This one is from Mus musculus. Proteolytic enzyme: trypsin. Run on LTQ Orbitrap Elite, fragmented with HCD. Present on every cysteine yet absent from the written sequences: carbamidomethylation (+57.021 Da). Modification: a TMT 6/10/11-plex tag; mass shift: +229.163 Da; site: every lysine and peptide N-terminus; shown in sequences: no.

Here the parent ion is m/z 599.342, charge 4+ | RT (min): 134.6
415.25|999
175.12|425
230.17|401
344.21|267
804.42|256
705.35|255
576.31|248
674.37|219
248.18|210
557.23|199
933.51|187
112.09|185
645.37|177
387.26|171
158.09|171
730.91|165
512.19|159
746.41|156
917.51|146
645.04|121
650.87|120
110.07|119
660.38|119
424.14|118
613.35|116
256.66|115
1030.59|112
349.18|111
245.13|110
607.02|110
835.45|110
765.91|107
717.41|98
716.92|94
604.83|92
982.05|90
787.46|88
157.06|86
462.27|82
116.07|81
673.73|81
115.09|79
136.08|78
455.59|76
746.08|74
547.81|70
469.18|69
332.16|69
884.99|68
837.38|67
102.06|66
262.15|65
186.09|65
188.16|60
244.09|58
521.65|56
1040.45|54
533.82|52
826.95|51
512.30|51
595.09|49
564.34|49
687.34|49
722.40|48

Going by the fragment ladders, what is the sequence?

The neutral mass calculated from the precursor m/z 599.342 and charge 4+ is 2393.339 Da.

y series, C-terminal residue first, counted from water plus a proton (19.018):
y1 175.12: +156.10 = R
y2 262.15: +87.03 = S
y3 349.18: +87.03 = S
y4 462.27: +113.09 = L/I
y5 576.31: +114.04 = N
y6 705.35: +129.04 = E
y7 804.42: +99.07 = V
y8 917.51: +113.09 = L/I
y9 1030.59: +113.08 = L/I
Last y ion to whole peptide (MH+): 1363.76 = a stretch of undetermined residues

Series: b; read from: N-terminus; start: a proton (1.007):
b1 344.21: +343.20 = N with the terminal +229.16
b2 415.25: +71.04 = A
b3 512.30: +97.05 = P

The complement of y 1030.59 lies 852.46 from b 512.30: a stretch of undetermined residues

These steps get as far as NAP[852.46 Da]LLVENLSSR, leaving the gaps open. Each L may be isoleucine.

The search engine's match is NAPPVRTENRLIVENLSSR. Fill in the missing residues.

852.46 Da is PVRTENR, whose residues add up to 852.457.
Whole peptide: calculated 2393.334 Da, measured 2393.339.

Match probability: 0.99
Fragment matches: {"b2": 415.25, "y1": 175.12, "intact tag": 230.17, "b1": 344.21, "y7": 804.42, "y6": 705.35, "y5": 576.31, "b10-17(2+)": 674.37, "y16-17(2+)": 933.51, "imm(R-17)": 112.09, "b15(3+) isotope": 645.37, "a2": 387.26, "y1-17": 158.09, "b11-17(2+)": 730.91, "y8": 917.51, "b15(3+)": 645.04, "y11(2+)": 650.87, "y9": 1030.59, "y3": 349.18, "y2-17": 245.13, "b14(3+)": 607.02, "y14-17(2+)": 835.45, "y13(2+)": 765.91, "b9(2+)": 604.83, "y17-17(2+)": 982.05, "y4": 462.27, "b10(3+)": 455.59, "b8(2+)": 547.81, "y3-17": 332.16, "y15-17(2+)": 884.99, "imm(E)": 102.06, "y2": 262.15, "int. EN": 244.09, "b3": 512.30, "y6-18": 687.34}